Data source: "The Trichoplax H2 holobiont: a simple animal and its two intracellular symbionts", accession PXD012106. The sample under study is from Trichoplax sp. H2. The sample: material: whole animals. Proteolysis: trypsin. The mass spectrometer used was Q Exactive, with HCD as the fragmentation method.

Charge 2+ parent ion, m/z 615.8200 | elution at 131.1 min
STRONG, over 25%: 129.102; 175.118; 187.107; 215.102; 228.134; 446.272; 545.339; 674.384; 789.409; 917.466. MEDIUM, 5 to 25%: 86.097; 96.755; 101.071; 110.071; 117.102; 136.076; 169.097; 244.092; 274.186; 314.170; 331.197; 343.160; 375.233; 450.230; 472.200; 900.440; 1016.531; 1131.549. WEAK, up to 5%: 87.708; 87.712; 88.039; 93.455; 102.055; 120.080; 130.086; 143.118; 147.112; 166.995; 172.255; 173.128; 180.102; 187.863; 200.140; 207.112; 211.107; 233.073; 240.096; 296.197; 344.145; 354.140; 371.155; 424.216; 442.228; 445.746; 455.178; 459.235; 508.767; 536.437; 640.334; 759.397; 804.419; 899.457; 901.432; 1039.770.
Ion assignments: 86.097 is Imm-L/I, 88.039 is Imm-D, 101.071 is Imm-Q, 175.118 is y1+, 187.107 is a2+, 215.102 is b2+, 274.186 is y2+, 375.233 is y3+, 446.272 is y4+, 472.200 is internal DIQD, 508.767 is y9++, 545.339 is y5+, 1016.531 is y9+, 1131.549 is y10+
Candidate: VDIQDDVATVR (0.98)
Precursor error: +0.2 ppm | Intensity explained: 37% | Bonds covered: 7 of 10 | Protein: Enoyl-CoA delta isomerase 1, mitochondrial (TRIADDRAFT_60851, B3S9B9) | Measured neutral mass: 1229.625 Da | Order not shown by the fragments: I3-D6